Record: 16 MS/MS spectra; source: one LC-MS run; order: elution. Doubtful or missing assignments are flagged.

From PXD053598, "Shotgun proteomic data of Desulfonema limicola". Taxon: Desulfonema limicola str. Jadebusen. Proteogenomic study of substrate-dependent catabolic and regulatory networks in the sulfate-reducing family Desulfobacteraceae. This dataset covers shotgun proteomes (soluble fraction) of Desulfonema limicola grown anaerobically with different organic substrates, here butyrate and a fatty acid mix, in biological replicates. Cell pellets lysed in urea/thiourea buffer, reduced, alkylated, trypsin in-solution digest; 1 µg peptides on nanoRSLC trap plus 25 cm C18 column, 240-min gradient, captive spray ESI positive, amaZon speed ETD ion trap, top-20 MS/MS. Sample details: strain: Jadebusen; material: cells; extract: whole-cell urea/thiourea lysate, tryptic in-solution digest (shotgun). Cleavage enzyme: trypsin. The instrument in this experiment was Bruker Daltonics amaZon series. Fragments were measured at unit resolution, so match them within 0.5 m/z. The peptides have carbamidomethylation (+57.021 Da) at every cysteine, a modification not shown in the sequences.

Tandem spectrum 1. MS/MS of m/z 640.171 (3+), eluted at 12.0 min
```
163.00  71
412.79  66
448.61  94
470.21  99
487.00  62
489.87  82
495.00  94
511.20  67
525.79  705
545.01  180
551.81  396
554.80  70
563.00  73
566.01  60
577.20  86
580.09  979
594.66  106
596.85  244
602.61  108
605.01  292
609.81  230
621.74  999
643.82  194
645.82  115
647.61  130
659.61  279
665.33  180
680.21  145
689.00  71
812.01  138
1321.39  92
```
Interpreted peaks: -
Top candidate: unassigned

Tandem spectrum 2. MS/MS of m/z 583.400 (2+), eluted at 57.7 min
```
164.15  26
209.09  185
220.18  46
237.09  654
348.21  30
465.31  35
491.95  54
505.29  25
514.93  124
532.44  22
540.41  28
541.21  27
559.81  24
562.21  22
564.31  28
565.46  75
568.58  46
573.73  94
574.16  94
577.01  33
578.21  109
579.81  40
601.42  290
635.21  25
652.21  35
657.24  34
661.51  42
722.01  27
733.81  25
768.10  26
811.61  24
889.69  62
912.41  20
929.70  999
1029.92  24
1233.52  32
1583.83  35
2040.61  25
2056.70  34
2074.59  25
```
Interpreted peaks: -
Top candidate: no confident match

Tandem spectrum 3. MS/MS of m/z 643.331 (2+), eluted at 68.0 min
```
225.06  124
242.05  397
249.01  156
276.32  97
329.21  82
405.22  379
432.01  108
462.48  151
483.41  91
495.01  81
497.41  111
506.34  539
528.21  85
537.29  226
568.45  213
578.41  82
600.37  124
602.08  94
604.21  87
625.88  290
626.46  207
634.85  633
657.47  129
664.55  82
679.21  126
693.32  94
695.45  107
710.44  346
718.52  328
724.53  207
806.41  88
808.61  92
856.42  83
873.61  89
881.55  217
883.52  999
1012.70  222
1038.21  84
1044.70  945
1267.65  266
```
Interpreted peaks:
462.48 y4
718.52 y7 +AGQ
881.55 y8 +Y
1044.70 y9 +Y
242.05 b2 +LQ
405.22 b3 +Y
568.45 b4 +Y
225.06 b2-NH3
806.41 b7-H2O
Top candidate: LQYYAGQTLTK (confidence 85%) / other (confidence 15%)
Bonds covered: 4 of 10
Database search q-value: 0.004
Protein: C4-TRAP dicarboxylate transporter periplasmatic binding protein (dctP1, A0A975B767)

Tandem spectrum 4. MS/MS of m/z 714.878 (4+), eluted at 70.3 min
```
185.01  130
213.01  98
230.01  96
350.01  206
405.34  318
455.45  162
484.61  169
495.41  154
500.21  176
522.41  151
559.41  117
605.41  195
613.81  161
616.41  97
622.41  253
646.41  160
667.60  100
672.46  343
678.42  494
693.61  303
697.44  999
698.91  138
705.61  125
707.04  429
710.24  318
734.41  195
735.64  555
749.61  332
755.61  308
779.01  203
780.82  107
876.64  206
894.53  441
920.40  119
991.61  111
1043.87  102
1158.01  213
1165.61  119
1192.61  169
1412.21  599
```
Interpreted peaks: -
Top candidate: no peptide assigned

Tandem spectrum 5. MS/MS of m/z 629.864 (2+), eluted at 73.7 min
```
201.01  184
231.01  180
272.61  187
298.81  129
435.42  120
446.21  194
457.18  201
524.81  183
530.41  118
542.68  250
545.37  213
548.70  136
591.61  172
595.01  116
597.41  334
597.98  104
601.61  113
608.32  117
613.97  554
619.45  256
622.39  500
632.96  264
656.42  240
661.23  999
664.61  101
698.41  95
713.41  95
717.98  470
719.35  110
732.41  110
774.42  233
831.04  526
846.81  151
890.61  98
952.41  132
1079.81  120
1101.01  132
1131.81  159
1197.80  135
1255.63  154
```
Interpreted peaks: -
Top candidate: no peptide assigned

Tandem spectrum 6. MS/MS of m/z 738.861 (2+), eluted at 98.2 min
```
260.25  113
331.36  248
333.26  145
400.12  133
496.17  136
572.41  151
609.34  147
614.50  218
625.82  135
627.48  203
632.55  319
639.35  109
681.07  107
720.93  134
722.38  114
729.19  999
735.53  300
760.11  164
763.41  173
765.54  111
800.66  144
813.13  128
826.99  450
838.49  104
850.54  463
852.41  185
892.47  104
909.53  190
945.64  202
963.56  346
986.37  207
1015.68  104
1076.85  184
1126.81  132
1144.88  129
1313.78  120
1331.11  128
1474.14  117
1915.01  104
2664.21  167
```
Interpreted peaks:
333.26 y3 +SVK
735.53 y7
850.54 y8 +D
963.56 y9 +L
1076.85 y10 +L
627.48 b6
1144.88 b11
945.64 y9-H2O
496.17 b5-H2O
609.34 b6-H2O
838.49 b8-H2O
909.53 b9-H2O
1126.81 b11-H2O
1313.78 b13-NH3
Top candidate: EALSLLDNAGCSVK (confidence 90%)
Bonds covered: 5 of 13
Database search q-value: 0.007
Protein: Trimethylamin methyltransferase (mttB, A0A975GF73)

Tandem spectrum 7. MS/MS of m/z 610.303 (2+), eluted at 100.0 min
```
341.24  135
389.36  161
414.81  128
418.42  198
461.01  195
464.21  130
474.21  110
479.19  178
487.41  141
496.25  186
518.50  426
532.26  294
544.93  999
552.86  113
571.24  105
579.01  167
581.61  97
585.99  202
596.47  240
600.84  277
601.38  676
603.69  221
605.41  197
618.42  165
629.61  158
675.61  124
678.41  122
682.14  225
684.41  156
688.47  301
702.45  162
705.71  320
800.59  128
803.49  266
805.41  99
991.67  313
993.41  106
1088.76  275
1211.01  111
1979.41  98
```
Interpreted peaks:
389.36 y3 +TLR
518.50 y4 +E
688.47 y6 +GI
803.49 y7 +D
991.67 y9 +GM
496.25 y9++
1088.76 y10 +P
544.93 y10++
532.26 b5
702.45 b7 +GI
487.41 y9-H2O++
571.24 b6-H2O
684.41 b7-H2O
601.38 precursor-H2O++
Top candidate: MPGMDGIETLR (confidence 90%)
Bonds covered: 6 of 10
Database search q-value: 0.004
Protein: Two component system response regulator/histidine kinase (dnl_54170, A0A975GJ33)

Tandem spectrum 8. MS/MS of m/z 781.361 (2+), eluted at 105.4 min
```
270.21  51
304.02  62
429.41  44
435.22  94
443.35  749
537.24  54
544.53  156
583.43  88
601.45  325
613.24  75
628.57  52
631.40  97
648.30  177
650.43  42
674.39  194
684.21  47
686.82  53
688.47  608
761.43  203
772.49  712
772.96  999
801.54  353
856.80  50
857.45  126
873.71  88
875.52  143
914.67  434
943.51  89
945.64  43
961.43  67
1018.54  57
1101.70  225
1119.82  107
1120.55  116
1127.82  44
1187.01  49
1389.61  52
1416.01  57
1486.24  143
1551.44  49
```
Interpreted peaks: -
Top candidate: not identified

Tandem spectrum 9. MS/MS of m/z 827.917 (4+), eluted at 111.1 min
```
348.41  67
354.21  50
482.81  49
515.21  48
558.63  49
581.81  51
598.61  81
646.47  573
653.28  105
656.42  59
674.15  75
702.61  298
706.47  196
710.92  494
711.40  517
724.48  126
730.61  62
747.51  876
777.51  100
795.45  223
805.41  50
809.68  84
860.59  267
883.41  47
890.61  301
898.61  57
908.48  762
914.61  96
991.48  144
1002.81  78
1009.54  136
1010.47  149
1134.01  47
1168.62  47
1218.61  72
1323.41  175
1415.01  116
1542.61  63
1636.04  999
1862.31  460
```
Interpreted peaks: -
Top candidate: unknown

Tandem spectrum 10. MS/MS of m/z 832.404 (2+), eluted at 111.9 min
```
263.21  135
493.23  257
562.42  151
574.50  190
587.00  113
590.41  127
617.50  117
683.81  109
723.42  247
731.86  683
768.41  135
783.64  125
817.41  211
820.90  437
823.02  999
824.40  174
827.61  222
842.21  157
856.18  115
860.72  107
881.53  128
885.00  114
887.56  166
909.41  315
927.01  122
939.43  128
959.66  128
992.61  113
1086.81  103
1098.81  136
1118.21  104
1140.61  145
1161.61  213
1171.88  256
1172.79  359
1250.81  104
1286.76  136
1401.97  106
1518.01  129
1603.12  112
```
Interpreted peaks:
617.50 y5
959.66 y8 +TQI
1171.88 y10 +PD
1286.76 y11 +D
263.21 b2 +YV
493.23 b4 +DD
590.41 b5 +P
562.42 a5
823.02 precursor-H2O++
Top candidate: YVDDPDTQIITDIR (confidence 70%) / other (confidence 30%)

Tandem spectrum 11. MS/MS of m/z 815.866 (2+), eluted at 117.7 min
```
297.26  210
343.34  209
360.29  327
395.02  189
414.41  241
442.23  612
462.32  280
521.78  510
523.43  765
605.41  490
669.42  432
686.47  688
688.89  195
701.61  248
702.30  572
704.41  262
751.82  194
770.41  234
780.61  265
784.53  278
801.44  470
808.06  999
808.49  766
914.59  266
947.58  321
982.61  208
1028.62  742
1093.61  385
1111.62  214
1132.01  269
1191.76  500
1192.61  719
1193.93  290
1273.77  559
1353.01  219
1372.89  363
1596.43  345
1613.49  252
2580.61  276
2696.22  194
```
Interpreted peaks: -
Top candidate: no peptide assigned

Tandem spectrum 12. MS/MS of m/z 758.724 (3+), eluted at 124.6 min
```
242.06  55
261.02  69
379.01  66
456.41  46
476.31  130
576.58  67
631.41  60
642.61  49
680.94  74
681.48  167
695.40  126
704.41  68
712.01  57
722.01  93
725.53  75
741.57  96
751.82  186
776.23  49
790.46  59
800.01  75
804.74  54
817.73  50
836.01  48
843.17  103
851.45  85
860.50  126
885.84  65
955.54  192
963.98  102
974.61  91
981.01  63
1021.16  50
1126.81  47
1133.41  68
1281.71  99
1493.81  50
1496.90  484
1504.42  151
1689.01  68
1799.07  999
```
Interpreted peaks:
261.02 y2 +NK
725.53 y6
1126.81 y9 +IQC
1799.07 y16
963.98 y17++ +Q
680.94 y18+++ +I
476.31 b4
631.41 b12++
695.40 b13++ +Q
860.50 b16++ +CGL
843.17 y15-NH3++
851.45 y15++ or b16-H2O++
Top candidate: YAIQPGVHQPGIQCGLFFNK (confidence 99%)
Bonds covered: 9 of 19
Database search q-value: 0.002
Protein: TRAP transporter solute receptor domain-containing protein, DctP-like (dnl_44890, A0A975GI36)

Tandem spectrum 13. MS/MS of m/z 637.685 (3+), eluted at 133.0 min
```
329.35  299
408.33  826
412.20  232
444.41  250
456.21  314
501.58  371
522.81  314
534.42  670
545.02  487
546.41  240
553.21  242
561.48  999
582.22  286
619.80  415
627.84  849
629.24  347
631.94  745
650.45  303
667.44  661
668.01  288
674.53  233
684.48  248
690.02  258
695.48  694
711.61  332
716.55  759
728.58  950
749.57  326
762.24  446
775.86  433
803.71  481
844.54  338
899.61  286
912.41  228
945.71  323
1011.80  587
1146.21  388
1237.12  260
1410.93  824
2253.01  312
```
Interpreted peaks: -
Top candidate: none found

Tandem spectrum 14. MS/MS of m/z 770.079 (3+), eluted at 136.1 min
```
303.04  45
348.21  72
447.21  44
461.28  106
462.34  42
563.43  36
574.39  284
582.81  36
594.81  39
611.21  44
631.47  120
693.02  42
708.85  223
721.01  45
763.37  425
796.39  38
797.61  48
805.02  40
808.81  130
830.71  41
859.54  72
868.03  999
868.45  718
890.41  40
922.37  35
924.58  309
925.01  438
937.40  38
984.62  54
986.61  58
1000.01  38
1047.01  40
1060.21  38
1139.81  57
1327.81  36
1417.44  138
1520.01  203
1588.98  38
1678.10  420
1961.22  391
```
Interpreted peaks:
563.43 y10++
868.03 y16++
924.58 y17++ +I
1961.22 y18 +I
348.21 b3 +ALY
461.28 b4 +I
574.39 b5 +I
631.47 b6 +G
708.85 y19+++ or y13-H2O++
Top candidate: ALYIIGENPLVSDPDLNHAEK (confidence 90%)
Bonds covered: 5 of 20
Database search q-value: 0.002
Protein: nitrate reductase (cytochrome) (dnl_05780, A0A975GEL5)

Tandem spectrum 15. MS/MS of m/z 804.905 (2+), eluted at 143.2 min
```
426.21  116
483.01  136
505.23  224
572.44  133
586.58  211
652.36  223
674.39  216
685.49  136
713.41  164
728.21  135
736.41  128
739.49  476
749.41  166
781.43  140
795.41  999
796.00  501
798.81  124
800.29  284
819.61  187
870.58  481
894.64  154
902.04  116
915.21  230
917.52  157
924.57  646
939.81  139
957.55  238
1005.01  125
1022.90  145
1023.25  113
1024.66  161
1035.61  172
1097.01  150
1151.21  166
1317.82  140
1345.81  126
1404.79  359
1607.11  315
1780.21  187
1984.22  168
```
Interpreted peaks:
505.23 y4
652.36 y5 +F
739.49 y6 +S
924.57 y8 +GQ
586.58 b5
685.49 b6 +V
870.58 b8 +GQ
957.55 b9 +S
795.41 precursor-H2O++
Top candidate: MLLDIVGQSFNTDR (confidence 90%)
Bonds covered: 5 of 13
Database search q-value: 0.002
Protein: OmpA-like domain-containing protein (dnl_48900, A0A975GJ20)

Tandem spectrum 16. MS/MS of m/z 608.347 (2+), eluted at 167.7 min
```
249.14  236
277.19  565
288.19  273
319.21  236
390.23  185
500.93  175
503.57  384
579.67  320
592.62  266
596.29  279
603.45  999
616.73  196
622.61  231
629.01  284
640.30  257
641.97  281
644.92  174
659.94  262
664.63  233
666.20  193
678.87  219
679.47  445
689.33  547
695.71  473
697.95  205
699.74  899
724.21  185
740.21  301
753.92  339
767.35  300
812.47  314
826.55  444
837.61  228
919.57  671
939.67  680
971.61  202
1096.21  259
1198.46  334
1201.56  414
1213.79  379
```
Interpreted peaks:
288.19 y2 +LR
679.47 y5 +YID
826.55 y6 +F
939.67 y7 +I
277.19 b2 +IY
390.23 b3 +I
249.14 a2
Top candidate: IYIFYIDLR (confidence 70%) / other (confidence 30%)